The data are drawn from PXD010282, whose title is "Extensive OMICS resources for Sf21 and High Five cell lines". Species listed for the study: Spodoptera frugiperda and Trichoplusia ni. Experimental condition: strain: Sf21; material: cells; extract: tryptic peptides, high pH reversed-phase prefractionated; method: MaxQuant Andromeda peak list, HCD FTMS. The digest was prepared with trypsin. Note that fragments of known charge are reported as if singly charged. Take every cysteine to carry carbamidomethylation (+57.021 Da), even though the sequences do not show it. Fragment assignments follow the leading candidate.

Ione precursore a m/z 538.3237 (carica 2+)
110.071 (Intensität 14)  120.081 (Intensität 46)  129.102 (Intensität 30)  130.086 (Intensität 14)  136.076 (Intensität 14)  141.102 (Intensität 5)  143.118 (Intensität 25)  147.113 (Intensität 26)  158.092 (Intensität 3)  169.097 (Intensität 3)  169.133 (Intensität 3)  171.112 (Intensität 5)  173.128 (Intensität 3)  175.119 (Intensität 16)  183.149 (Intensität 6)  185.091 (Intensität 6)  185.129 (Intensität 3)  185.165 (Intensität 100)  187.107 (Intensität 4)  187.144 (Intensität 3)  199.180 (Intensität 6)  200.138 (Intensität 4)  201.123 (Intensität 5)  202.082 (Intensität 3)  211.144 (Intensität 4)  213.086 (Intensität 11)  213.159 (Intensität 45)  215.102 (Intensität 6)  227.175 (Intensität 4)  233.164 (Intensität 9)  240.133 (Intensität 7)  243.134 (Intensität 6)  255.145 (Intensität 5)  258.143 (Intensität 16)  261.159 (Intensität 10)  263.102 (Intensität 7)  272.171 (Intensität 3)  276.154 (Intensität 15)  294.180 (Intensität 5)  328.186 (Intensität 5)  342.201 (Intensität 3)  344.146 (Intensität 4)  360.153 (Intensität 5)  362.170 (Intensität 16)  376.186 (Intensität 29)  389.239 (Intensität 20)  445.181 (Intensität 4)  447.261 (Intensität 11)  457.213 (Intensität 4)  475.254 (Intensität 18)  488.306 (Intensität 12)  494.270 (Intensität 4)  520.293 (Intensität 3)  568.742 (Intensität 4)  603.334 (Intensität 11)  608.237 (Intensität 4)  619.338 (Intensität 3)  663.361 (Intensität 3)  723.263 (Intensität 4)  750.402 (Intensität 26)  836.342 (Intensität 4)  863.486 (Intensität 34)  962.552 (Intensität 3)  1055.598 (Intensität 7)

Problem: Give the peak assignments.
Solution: 147.113 is y1; 276.154 is y2; 389.239 is y3; 488.306 is y4; 603.334 is y5; 750.402 is y6; 863.486 is y7; 962.552 is y8; 213.159 is b2; 129.102 is y1-H2O; 130.086 is y1-NH3; 258.143 is y2-H2O; 185.165 is a2; 187.107 is internal DV-CO; 215.102 is internal DV; 233.164 is internal IF-CO; 243.134 is internal LE; 261.159 is internal IF; 263.102 is internal FD; 328.186 is internal DVL; 342.201 is internal VLE; 362.170 is internal FDV; 376.186 is internal IFD; 475.254 is internal VIFD; 120.081 is imm(F)

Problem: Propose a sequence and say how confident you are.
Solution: IVIFDVLEK
Assignment confidence: very high, 99%

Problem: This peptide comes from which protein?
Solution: IkappaB kinase (LOC118267623, A0A9R0D2B0, Spodoptera frugiperda), residues 323 to 331; number of other genes with the same peptide: 1.